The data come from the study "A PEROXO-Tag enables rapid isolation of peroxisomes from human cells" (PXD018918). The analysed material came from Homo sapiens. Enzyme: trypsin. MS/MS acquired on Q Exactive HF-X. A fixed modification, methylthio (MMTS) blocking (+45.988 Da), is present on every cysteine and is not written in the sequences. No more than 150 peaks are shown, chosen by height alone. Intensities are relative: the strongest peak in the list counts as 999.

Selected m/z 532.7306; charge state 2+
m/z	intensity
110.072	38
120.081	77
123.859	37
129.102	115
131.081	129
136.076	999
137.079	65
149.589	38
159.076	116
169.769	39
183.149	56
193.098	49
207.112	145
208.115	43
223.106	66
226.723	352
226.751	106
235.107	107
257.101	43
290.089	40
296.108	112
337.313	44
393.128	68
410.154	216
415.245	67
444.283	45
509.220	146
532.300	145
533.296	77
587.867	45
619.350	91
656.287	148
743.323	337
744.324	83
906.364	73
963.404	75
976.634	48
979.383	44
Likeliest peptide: TGYSFVNCK
Probability correct: 99%
Modified residues: only the fixed ones
Elemental formula: C46H69N11O14S2
Error: -0.0 ppm
Intensity explained: 66%
Bond coverage: 7 of 8
Source protein: Elongation factor Ts, mitochondrial (TSFM, P43897)
Taxon: Homo sapiens
Order taken from the database: C8-K9
Identified fragments: [(120.081, "imm. F"), (129.102, "y1-H2O"), (131.081, "a2"), (136.076, "imm. Y"), (137.079, "imm. Y+i"), (159.076, "b2"), (207.112, "int(SF-CO)"), (208.115, "int(SF-CO)+i"), (235.107, "int(SF)"), (296.108, "y2"), (393.128, "y3-NH3"), (410.154, "y3"), (509.220, "y4"), (656.287, "y5"), (743.323, "y6"), (744.324, "y6+i"), (963.404, "y8")]